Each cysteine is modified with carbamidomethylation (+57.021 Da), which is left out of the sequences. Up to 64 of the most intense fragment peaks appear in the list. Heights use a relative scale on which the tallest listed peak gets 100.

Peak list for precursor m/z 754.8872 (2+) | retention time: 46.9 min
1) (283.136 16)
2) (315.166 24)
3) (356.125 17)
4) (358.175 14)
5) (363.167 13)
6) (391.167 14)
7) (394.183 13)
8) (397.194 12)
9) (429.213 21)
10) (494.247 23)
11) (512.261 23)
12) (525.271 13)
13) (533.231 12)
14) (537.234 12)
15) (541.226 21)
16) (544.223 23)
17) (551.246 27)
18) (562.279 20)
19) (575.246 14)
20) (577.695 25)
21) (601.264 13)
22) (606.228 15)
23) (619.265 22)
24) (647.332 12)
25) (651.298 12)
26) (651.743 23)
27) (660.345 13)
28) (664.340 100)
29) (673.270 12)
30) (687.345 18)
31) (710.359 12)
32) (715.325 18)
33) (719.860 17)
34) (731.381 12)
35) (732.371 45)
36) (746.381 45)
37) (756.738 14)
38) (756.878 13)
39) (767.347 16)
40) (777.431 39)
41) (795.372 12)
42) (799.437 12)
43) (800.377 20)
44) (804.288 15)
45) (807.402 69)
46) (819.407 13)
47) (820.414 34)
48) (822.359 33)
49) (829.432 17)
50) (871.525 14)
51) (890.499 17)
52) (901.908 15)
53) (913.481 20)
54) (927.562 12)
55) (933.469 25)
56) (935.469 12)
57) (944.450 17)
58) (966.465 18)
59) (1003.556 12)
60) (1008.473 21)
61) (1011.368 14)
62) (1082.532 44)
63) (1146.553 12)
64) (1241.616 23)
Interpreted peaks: y5 at 664.340, y6 +I at 777.431, y7 +L at 890.499, b3 +NEF at 391.167, b5 +DI at 619.265, b5-H2O at 601.264, b6-NH3 at 715.325, a3 at 363.167, parent-NH3++ at 746.381
Putative peptide: NEFDILIPQTYR [very likely]
PTMs: none
Chemical formula: C69H105N17O21
Monoisotopic mass: 1507.7671 Da
Explained intensity: 21%
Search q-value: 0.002
Protein match: Lipoprotein (SAMN05444388_102637, A0A1M5JPG0)
Position in protein: 54-65
Species: Flavobacterium johnsoniae
Neutral mass: 1507.760 Da
Order not shown by the fragments: N1-F3, D4-I5, P8-R12

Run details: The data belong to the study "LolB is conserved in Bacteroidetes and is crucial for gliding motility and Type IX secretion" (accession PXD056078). Taxon: Flavobacterium johnsoniae. enzyme=trypsin. Mass spectrometer: timsTOF Pro.